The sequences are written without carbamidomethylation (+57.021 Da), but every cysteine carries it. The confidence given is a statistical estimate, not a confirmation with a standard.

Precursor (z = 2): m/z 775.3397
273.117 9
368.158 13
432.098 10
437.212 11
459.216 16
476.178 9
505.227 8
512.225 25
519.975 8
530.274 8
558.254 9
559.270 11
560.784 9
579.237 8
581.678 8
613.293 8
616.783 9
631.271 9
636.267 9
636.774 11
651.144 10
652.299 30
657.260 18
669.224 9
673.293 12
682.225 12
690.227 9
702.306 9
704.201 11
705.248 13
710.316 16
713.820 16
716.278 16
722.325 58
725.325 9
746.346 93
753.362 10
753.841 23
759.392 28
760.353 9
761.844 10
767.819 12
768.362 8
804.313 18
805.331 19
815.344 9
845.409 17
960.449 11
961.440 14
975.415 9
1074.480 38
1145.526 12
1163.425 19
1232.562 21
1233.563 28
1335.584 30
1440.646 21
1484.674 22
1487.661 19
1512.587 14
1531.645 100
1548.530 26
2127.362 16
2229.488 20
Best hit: MDASANDVPHDSYK
Conf.: 90%
Alternatives: none close
Elemental formula: C64H96N18O25S
Calculated monoisotopic mass: 1548.6515 Da
Mass error: +8.6 ppm
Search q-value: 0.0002
Peaks accounted for: 512.23 -> y4, 746.35 -> y6, 845.41 -> y7, 960.45 -> y8, 1074.48 -> y9, 1145.53 -> y10, 1232.56 -> y11, 616.78 -> y11++, 652.30 -> y12++, 476.18 -> b5, 705.25 -> b7, 804.31 -> b8, 631.27 -> y5-H2O, 273.12 -> int(SAN), 1233.56 -> y11 isotope

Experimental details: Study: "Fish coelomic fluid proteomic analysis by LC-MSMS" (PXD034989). enzyme=trypsin. The mass spectrometer was timsTOF Pro.